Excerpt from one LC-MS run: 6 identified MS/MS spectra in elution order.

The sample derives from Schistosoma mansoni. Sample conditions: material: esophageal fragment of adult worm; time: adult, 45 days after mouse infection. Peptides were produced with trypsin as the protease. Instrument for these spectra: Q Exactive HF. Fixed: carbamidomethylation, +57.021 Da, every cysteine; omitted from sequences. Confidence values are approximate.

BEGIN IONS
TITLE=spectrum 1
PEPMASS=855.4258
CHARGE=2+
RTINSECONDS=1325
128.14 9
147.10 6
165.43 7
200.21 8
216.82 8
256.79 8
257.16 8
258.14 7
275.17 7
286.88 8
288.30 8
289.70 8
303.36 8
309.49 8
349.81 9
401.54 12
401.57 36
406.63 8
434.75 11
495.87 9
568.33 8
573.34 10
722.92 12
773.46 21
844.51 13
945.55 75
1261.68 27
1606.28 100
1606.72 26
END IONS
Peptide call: ATEM[+15.9949]STQTASLAAQKR
Assignment confidence: fairly high, 90%
Could also be: none found
Peak annotations:
573.34 y5
773.46 y7
844.51 y8
945.55 y9
1261.68 y12

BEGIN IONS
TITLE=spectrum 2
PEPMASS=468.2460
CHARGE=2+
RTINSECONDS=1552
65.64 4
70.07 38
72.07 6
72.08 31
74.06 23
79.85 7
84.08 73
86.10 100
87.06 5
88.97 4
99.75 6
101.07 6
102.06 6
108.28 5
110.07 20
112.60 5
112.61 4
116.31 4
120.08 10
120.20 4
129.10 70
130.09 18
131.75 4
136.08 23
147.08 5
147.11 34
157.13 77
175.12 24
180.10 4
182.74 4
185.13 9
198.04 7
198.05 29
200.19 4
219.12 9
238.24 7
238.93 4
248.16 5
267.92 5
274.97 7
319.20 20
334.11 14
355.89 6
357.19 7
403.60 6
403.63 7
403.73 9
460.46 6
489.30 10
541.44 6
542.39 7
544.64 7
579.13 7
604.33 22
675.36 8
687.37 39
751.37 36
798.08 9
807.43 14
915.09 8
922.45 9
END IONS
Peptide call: ALM[+15.9949]DAVATK
Assignment confidence: high, 99%
Could also be: none found
Peak annotations:
72.08 immonium V
74.06 immonium T
84.08 immonium K-NH3
86.10 immonium L/I
129.10 y1-H2O
130.09 y1-NH3
147.11 y1
157.13 a2
185.13 b2
248.16 y2
319.20 y3
334.11 internal M[+15.9949]DA
489.30 y5
604.33 y6
687.37 y7-CH4SO
751.37 y7

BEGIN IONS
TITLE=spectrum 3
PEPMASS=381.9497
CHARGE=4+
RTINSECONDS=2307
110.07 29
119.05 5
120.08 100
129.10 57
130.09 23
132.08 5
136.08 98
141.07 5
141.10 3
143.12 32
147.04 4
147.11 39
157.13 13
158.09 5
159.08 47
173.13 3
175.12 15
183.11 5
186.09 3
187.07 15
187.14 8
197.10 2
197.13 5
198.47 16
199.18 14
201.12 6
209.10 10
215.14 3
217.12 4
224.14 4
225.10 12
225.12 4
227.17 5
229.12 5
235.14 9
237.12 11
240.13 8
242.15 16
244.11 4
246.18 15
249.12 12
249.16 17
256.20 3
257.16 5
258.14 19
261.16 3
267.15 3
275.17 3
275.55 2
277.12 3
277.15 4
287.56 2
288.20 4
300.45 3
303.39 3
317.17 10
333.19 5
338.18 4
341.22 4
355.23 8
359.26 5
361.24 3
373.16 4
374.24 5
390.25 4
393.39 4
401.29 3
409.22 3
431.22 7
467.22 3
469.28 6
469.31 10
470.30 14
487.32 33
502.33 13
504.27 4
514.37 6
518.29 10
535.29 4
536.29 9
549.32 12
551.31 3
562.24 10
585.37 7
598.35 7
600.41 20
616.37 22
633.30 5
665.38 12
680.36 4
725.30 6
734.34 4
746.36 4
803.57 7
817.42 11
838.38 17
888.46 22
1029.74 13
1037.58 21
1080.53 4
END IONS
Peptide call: LDALSHAHEYLQK
Assignment confidence: high, 99%
Could also be: none found
Peak annotations:
110.07 immonium H
129.10 y1-H2O
130.09 y1-NH3
136.08 immonium Y
147.11 y1
201.12 a2
229.12 b2
257.16 y2-H2O
258.14 y2-NH3
275.17 y2
338.18 internal LSH
409.22 internal ALSH
551.31 y4
680.36 y5
817.42 y6
888.46 y7

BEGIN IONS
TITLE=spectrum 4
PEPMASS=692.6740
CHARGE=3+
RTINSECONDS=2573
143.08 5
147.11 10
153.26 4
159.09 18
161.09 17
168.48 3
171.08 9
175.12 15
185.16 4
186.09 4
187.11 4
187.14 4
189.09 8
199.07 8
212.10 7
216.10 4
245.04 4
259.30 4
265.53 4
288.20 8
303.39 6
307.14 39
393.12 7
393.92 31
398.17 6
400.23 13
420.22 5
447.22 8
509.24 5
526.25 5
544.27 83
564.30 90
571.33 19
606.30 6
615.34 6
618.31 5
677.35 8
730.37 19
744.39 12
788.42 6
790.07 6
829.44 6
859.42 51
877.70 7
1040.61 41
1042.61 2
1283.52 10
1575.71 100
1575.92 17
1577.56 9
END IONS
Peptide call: KSANTIDVSDSVDSLPNADK
Assignment confidence: fairly high, 90%
Could also be: none found
Peak annotations:
147.11 y1
398.17 internal PNAD
447.22 y4
544.27 y5
615.34 b6
730.37 b7
744.39 y7
829.44 b8
859.42 y8

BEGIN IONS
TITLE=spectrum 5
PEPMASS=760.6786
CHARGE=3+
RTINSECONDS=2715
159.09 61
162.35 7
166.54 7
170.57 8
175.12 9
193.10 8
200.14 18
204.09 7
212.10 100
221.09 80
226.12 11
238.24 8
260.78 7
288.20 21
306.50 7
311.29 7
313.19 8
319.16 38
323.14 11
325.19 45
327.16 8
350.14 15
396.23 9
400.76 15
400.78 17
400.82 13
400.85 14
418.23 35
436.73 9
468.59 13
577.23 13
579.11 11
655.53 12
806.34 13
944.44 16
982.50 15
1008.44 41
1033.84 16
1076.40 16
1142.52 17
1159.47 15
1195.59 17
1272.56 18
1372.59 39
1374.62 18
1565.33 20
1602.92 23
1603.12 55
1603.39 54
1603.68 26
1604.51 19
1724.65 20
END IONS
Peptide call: YGEPNIAYTECHDQALVGDK
Assignment confidence: fairly high, 90%
Could also be: none found
Peak annotations:
193.10 a2
221.09 b2
313.19 internal QAL
319.16 y3
325.19 internal PNI
350.14 b3
396.23 internal PNIA
418.23 y4
982.50 y9
1142.52 y10

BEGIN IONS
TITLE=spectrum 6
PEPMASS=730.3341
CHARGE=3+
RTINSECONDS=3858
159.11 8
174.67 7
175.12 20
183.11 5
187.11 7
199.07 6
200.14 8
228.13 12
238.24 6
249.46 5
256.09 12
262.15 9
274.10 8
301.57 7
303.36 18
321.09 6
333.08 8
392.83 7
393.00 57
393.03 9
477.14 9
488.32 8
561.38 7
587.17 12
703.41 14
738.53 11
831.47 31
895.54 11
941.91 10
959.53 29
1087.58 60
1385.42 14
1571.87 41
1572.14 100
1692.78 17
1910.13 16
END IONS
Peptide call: [+42.0106]-SSGCGDFYSVQQQNTLLSR
Assignment confidence: fairly high, 90%
Could also be: none found
Peak annotations:
175.12 y1
199.07 b2-H2O
256.09 b3-H2O
262.15 y2
274.10 b3
333.08 internal CGD
488.32 y4
703.41 y6
831.47 y7
959.53 y8
1087.58 y9